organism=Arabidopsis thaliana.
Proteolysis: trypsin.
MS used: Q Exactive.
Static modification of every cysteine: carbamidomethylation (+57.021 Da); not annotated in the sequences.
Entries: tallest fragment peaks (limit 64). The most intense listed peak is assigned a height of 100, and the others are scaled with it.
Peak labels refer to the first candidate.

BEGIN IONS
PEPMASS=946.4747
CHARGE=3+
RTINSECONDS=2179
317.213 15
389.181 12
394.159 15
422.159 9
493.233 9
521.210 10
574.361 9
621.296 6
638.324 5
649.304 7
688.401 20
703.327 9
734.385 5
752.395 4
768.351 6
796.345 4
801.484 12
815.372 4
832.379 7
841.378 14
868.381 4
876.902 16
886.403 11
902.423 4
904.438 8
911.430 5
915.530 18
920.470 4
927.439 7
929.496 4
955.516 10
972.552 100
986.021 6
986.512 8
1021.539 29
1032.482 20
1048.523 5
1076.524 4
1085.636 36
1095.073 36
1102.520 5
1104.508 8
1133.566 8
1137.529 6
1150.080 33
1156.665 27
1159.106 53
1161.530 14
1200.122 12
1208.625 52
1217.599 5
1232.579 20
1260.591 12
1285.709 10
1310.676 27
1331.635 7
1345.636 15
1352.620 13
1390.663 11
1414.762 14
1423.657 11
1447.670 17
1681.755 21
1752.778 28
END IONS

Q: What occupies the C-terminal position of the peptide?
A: K, lysine.

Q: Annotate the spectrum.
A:
574.361,y6
688.401,y7
801.484,y8
915.530,y9
972.552,y10
1085.636,y11
1156.665,y12
1285.709,y13
1414.762,y14
986.021,y19++
1021.539,y20++
1095.073,y21++
1159.106,y22++
1208.625,y23++
1310.676,y25++
796.345,b7
1137.529,b10
1352.620,b12
1423.657,b13
1681.755,b15
841.378,b15++
1752.778,b16
876.902,b16++
955.516,y10-NH3
1200.122,y23-NH3++
703.327,b13-H2O++
768.351,b14-NH3++
832.379,b15-H2O++
868.381,b16-NH3++

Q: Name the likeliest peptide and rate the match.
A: GCGFVQFANRQSAEEAIGNLNGTVIGK - 99%

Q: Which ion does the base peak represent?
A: The signal at m/z 972.552 corresponds to y10, namely the last 10 residues (GNLNGTVIGK), charge 1+.

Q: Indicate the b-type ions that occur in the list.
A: b7, b10, b12, b13, b15 and b16.

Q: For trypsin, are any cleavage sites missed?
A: The number of missed sites is 1: after R10.